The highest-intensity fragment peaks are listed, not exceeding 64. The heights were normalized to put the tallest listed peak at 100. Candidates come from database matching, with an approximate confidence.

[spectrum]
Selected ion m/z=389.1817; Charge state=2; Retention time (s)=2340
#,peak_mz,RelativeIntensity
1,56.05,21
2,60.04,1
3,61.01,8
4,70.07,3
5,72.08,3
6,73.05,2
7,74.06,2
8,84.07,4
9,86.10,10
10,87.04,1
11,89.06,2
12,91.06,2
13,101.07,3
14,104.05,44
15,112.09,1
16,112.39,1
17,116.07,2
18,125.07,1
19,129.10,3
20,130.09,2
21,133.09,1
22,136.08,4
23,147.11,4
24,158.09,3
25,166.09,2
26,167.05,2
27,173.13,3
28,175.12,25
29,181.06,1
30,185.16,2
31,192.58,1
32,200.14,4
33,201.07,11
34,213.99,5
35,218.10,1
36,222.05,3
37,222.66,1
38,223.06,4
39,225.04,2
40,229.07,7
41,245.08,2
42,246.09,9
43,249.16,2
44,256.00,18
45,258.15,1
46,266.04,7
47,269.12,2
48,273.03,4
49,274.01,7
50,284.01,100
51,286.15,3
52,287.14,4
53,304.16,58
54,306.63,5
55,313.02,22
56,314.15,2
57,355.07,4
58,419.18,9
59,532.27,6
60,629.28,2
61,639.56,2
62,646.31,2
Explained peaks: imm(V) 72.08; imm(M) 104.05; y1-18 129.10; y1-17 130.09; y1 147.11; a2 218.10; b2-17 229.07; b2 246.09; y5 532.27; y6-17 629.28; y6 646.31
Possible sequences:
1. MNVDGNK (prob. 85%)
Modified residues: none; Precursor mass error: +0.2 ppm; Matched intensity: 18%; Cleavages seen: 3 of 6; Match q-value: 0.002; Stretches of unproven order: V3-N6

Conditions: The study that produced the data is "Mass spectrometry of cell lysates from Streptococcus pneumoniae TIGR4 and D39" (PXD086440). Species in the dataset: Streptococcus pneumoniae TIGR4 and Streptococcus pneumoniae D39. The proteins underwent trypsin digestion. Instrument for these spectra: Q Exactive HF.